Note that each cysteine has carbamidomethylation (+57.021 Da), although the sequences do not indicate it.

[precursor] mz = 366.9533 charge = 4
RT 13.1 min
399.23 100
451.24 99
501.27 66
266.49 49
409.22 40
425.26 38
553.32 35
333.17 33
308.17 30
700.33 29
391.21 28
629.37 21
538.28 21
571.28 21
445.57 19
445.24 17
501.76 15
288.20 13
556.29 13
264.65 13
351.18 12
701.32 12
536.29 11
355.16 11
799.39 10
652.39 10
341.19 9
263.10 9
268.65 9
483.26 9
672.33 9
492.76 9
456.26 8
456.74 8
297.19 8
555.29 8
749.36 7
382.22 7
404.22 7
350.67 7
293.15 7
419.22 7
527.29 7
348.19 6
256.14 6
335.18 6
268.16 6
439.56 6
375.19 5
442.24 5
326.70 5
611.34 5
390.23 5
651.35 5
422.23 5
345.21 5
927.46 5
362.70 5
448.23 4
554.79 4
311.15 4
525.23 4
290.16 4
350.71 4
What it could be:
1. LSRPTDEIQHLR (70%)
2. LSRPTEEVQHLR (20%)
Another sequence also explains some of the peaks.
What each peak is (first sequence): y4-NH3²⁺ 268.65; y2 288.20; internal-SRP 341.19; p-NH3⁴⁺ 362.70; y10³⁺ 422.23; y3 425.26; internal-SRPT 442.24; b8-NH3²⁺ 448.23; y11³⁺ 451.24; b8²⁺ 456.74; y4-NH3 536.29; y4 553.32; y9²⁺ 554.79; b7 799.39

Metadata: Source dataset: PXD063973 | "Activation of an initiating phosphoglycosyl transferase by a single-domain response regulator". The material is from Myxococcus xanthus DK 1622. The sample: strain: DK1622 background; material: cells. The peptides come from proteins digested with trypsin. Instrument: Orbitrap Exploris 480; fragmentation: HCD.